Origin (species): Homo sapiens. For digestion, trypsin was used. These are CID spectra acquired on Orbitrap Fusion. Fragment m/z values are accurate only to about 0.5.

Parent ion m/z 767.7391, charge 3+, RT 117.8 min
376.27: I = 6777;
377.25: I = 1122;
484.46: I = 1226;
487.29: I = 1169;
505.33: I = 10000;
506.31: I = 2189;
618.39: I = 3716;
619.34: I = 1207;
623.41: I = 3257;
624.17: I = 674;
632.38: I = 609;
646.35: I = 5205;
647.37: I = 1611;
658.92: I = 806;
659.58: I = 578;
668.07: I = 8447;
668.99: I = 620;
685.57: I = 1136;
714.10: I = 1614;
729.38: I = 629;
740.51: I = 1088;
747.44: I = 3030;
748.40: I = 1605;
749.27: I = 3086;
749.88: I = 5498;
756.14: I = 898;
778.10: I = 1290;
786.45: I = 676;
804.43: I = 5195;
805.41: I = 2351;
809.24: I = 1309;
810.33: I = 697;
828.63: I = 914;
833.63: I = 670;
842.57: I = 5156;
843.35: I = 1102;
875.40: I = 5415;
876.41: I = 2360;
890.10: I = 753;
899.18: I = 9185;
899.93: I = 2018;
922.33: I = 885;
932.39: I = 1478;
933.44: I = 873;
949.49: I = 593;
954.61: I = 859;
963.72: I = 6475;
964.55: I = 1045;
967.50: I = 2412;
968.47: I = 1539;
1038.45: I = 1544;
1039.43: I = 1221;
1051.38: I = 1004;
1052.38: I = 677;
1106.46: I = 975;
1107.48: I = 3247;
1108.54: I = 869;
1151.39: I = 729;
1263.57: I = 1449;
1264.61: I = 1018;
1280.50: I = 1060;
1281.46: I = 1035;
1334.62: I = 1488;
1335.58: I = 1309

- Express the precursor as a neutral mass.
  Using (m/z − 1.00728) × 3, the mass is 2300.195 Da.

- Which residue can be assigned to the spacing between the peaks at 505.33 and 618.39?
  A gap of 113.06 fits leucine or isoleucine (L/I), residue mass 113.08.

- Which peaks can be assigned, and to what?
  - y1, 376.27
- y1 M+1, 377.25
- y6(2+), 484.46
- y2-18, 487.29
- y2, 505.33
- y2 M+1, 506.31
- y3, 618.39
- y3 M+1, 619.34
- b10-18(2+), 623.41
- b10(2+), 632.38
- b4, 646.35
- b4 M+1, 647.37
- b11-18(2+), 658.92
- b11(2+), 668.07
- y10(2+), 685.57
- y11(2+), 714.10
- b12-18(2+), 740.51
- y4 or b5, 747.44
- b12(2+), 749.27
- y12(2+) or b13(2+), 778.10
- y5-18, 786.45
- y5, 804.43
- y5 M+1, 805.41
- y13(2+), 828.63
- b14-18(2+), 833.63
- b14(2+), 842.57
- b6, 875.40
- b6 M+1, 876.41
- b15-18(2+), 890.10
- b15(2+), 899.18
- b7, 932.39
- b7 M+1, 933.44
- y6-18, 949.49
- b16-18(2+), 954.61
- b16(2+), 963.72
- y6, 967.50
- y6 M+1, 968.47
- y7, 1038.45
- y7 M+1, 1039.43
- b10, 1263.57
- b10 M+1, 1264.61
- b11, 1334.62
- b11 M+1, 1335.58

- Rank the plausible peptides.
  (tmt)-DTSITQGPSFAYGELEK(tmt)
Confidence in the match: almost certain, 99%

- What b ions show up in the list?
  b4, b6, b7, b10, b11, b12, b14, b15 and b16.

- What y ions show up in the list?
  y1, y2, y3, y5, y6, y7, y10, y11 and y13.

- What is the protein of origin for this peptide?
  Isoform 2 of Myosin-11 (MYH11, P35749-2), residues 207 to 223 (other genes whose proteins hold it: 1).